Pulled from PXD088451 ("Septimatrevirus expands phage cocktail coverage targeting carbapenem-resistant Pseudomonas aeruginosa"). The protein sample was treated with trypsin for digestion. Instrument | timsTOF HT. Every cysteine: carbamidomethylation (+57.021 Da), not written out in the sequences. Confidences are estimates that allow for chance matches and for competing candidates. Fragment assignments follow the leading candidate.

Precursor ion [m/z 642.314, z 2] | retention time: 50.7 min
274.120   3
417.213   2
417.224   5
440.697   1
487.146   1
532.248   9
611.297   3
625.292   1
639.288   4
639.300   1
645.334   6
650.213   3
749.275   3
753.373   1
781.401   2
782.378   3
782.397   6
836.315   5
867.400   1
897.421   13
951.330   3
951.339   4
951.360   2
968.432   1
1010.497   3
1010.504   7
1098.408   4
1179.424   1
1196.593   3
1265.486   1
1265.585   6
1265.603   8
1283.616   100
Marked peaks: 417.224 = y4; 532.248 = y5; 645.334 = y6; 782.397 = y7; 897.421 = y8; 1010.504 = y9; 1196.593 = y10; 274.120 = b2; 639.288 = b5; 867.400 = b7; 440.697 = y8-NH3²⁺; 611.297 = a5; 1283.616 = parent
Call: SWIDHLN(+0.98)GNAR
Estimated confidence: very high
Other contenders: none
Theoretical neutral mass: 1282.6054 Da | Intensity explained: 75% | Bonds covered: 7 of 10 | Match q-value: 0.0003 | Order taken from the database: G8-R11